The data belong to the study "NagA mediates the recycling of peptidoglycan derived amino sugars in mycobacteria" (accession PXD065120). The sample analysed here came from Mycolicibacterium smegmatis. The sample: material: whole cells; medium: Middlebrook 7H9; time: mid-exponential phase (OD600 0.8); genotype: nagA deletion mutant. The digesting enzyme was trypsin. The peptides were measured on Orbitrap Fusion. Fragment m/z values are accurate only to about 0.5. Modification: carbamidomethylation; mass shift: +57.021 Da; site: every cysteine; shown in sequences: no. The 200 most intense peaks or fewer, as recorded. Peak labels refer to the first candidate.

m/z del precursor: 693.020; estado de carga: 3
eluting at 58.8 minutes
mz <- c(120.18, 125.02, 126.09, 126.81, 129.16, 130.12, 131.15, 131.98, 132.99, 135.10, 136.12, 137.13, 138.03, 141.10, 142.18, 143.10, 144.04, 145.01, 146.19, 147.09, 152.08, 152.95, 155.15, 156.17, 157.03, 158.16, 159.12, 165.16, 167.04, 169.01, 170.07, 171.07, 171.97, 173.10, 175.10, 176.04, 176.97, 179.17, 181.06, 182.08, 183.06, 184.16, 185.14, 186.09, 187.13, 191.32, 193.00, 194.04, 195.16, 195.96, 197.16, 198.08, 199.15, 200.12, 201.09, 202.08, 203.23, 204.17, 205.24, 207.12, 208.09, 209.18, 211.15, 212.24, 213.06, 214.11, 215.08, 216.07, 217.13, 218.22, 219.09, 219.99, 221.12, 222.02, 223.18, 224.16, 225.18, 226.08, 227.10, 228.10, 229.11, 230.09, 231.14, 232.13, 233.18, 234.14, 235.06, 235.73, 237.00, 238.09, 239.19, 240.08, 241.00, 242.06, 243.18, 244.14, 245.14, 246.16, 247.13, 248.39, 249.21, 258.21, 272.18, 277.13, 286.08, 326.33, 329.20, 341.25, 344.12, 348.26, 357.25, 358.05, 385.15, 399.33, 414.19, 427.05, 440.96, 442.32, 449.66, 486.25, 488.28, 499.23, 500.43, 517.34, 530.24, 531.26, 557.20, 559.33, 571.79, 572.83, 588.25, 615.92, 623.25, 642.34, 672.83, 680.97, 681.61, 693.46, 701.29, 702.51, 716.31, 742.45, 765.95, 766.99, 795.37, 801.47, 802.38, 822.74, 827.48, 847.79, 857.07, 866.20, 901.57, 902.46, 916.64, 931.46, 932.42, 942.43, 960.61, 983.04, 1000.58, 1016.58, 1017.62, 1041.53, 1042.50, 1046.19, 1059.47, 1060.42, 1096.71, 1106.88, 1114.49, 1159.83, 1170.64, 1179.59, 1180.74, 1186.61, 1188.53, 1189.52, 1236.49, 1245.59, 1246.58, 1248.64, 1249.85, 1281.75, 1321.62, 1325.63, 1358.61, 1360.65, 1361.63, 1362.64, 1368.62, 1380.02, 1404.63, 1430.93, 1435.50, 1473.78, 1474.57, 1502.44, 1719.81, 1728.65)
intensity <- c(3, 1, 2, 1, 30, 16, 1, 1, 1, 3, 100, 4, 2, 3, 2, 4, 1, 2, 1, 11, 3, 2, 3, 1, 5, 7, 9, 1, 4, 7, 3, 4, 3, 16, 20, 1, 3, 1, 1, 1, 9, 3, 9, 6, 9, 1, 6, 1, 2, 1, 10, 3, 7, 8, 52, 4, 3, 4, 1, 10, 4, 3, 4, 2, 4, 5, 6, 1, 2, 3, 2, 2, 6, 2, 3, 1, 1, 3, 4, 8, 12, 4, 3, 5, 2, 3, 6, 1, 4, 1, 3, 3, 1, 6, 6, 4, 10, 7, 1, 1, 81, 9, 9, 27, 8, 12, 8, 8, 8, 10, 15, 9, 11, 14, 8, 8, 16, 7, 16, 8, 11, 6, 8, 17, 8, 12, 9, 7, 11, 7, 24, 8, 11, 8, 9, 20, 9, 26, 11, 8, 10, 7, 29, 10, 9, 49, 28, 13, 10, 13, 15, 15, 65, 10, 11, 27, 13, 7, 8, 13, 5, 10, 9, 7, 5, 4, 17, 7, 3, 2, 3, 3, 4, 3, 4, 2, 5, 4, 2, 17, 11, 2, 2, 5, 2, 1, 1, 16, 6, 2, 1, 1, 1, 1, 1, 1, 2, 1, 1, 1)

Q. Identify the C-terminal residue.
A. Lysine (K).

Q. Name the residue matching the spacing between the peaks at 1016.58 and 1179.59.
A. Subtraction gives 163.01, which matches the residue mass of tyrosine (Y) (163.06).

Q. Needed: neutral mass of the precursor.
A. By the relation M = (m/z − 1.00728) × 3, M is 2076.038 Da.

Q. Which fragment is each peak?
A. 147.09: y1 +K | 488.28: y4 +ELV | 716.31: y6 +ID | 1016.58: y9 +TAQ | 1179.59: y10 +Y | 229.11: b2 +DL | 344.12: b3 +D | 559.33: b5 +KS | 399.33: b7²⁺ +TH | 681.61: b12²⁺ | 1474.57: b13 +I | 795.37: b14²⁺ +D | 916.64: b16²⁺ +EL | 129.16: y1-H2O | 341.25: y3-H2O | 827.48: y7-NH3 | 211.15: b2-H2O | 642.34: b6-H2O | 201.09: a2 | 531.26: b9²⁺ or a5 | 136.12: imm(Y)

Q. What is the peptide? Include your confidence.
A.
#1 DLDKSTHTYTAQIDELVK [secure, 99%]

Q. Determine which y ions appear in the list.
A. y1, y4, y6, y9 and y10.

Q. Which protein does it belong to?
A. Ribosome-recycling factor (frr, A0QVE0), residues 159 to 176.

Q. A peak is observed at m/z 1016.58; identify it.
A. m/z: 1016.58 | Ion: y9 | Description: the last 9 residues (TAQIDELVK), charge 1+